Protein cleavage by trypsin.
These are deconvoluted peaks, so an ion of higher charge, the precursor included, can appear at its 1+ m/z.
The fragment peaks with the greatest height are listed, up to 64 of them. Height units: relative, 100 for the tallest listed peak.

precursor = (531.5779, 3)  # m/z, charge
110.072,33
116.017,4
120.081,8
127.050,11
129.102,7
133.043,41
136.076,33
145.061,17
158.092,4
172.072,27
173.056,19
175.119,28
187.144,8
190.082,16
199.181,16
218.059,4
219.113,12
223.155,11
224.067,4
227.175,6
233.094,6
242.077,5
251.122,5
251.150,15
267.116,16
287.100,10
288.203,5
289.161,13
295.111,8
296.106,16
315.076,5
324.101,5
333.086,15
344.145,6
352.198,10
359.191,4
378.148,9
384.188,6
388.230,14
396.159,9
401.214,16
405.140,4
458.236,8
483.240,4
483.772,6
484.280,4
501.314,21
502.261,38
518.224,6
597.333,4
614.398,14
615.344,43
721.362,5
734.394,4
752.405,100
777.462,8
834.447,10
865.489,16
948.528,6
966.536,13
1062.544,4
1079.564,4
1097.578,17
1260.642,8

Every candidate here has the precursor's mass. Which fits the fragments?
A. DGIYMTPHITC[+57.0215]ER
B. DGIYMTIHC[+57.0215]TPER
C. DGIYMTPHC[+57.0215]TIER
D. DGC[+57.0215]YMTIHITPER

Option D. Per candidate, the matched b and y ions number 2 for A, 4 for B, 2 for C and 12 for D.

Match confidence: 0.99
Interpreted peaks: 752.405 is y6 | 615.344 is y5 | 133.043 is immonium C(cam) | 502.261 is y4 | 110.072 is immonium H | 136.076 is immonium Y | 175.119 is y1 | 173.056 is b2 | 1097.578 is y9 | 145.061 is a2 | 865.489 is y7 | 401.214 is y3 | 296.106 is int C[+57.0215]Y-CO | 267.116 is int YM-CO | 333.086 is b3 | 251.150 is int IH | 966.536 is y8 | 223.155 is int IH-CO | 352.198 is int TIH | 396.159 is int YMT | 378.148 is int YMT-H2O | 1260.642 is y10 | 295.111 is int YM | 483.772 is y8++ | 384.188 is y3-NH3 | 233.094 is int MT | 948.528 is y8-H2O | 324.101 is int C[+57.0215]Y | 315.076 is b3-H2O | 158.092 is y1-NH3 | 218.059 is int GC[+57.0215] | 597.333 is y5-H2O | 483.240 is int MTIH | 1079.564 is y9-H2O | 734.394 is y6-H2O